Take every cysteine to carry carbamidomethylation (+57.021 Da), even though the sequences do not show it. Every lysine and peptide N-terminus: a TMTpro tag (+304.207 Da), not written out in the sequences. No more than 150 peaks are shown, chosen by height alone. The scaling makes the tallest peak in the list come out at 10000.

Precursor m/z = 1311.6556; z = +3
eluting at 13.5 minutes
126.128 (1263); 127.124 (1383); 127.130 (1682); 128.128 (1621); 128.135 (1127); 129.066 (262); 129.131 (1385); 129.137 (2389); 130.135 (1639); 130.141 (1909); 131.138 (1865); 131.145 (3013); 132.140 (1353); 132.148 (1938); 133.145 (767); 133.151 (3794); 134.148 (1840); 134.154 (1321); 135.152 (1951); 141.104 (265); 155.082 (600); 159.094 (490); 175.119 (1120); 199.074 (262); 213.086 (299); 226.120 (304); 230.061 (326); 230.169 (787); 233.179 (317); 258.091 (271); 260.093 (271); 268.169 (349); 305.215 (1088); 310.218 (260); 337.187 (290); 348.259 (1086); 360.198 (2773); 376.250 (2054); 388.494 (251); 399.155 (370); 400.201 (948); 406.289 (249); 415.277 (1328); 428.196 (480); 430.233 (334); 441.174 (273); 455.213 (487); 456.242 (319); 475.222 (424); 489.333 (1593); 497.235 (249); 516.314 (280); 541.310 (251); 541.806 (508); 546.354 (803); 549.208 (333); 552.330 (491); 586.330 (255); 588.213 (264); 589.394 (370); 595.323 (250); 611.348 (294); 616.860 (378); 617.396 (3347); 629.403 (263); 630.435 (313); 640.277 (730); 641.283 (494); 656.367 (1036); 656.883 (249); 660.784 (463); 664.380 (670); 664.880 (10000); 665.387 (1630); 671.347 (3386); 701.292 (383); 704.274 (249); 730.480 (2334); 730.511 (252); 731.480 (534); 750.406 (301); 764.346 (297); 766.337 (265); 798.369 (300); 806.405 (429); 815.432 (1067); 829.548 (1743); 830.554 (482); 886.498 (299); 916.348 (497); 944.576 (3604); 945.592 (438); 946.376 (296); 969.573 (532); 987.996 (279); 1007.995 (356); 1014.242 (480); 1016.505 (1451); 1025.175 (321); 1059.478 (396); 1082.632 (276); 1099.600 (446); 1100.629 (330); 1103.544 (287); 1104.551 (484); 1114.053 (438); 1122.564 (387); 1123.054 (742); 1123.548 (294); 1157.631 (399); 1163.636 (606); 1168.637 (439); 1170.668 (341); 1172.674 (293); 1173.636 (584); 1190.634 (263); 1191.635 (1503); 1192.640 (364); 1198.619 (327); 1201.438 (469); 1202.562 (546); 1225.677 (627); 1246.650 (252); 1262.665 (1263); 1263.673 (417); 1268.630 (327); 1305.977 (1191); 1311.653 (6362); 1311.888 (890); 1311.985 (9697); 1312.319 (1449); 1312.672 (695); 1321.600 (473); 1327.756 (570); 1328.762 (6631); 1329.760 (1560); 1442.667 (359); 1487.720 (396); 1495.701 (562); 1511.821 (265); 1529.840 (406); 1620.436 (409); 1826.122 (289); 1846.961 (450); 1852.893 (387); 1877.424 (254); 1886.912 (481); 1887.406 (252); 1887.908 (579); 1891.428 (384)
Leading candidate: ALGALVDSCAPGLCPDWESWDPQKPVDNAR
Estimated confidence: 0.99
Molecular formula: C160[13C]14H268N42[15N]4O53S2; Theoretical neutral mass: 3931.9482 Da; Share of listed intensity explained: 78%; Cleavages seen: 19 of 29; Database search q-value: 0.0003; Source protein: Filamin-B (FLNB, O75369); Residues: 170-199; Taxon: Homo sapiens; Observed mass: 3931.945 Da
Annotated peaks: 175.119 = y1; 360.198 = y3; 475.222 = y4; 671.347 = y6; 552.330 = y7^2; 1328.762 = y9; 664.880 = y9^2; 815.432 = y11^2; 1016.505 = y14^2; 1122.564 = y16^2; 1202.562 = y17^2; 376.250 = b1; 489.333 = b2; 546.354 = b3; 617.396 = b4; 730.480 = b5; 829.548 = b6; 944.576 = b7; 1191.635 = b9; 1262.665 = b10; 1529.840 = b13; 656.367 = y9-NH3^2; 1007.995 = y14-NH3^2; 1114.053 = y16-NH3^2; 1442.667 = y22-H2O^2; 1173.636 = b9-H2O; 1511.821 = b13-H2O; 348.259 = a1; 589.394 = a4; 1163.636 = a9; 1305.977 = prec-NH3^3; 1311.653 = prec^3; 129.066 = int(GA); 155.082 = int(PG); 213.086 = int(PD); 226.120 = int(PQ); 258.091 = int(CP); 428.196 = int(PGLC); 497.235 = int(PVDNA); 640.277 = int(PGLCPD); 969.573 = int(PQKPVD); 159.094 = immonium W; 305.215 = cleaved tag; 126.128 = reporter ion; 127.124 = reporter ion; 127.130 = reporter ion; 128.128 = reporter ion; 128.135 = reporter ion; 129.131 = reporter ion; 129.137 = reporter ion; 130.135 = reporter ion; 130.141 = reporter ion; 131.138 = reporter ion; 131.145 = reporter ion; 132.140 = reporter ion; 132.148 = reporter ion; 133.145 = reporter ion; 133.151 = reporter ion; 134.148 = reporter ion; 134.154 = reporter ion; 135.152 = reporter ion; 641.283 = int(PGLCPD) 13C; 665.387 = y9^2 13C; 731.480 = b5 13C; 830.554 = b6 13C; 1192.640 = b9 13C; 1263.673 = b10 13C; 1311.985 = prec^3 13C; 1312.319 = prec^3 13C2; 1329.760 = y9 13C

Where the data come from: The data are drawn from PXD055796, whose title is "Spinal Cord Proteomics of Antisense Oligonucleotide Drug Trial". The analysed material came from Homo sapiens. Proteolytic enzyme: trypsin. Acquisition: HCD on Orbitrap Astral.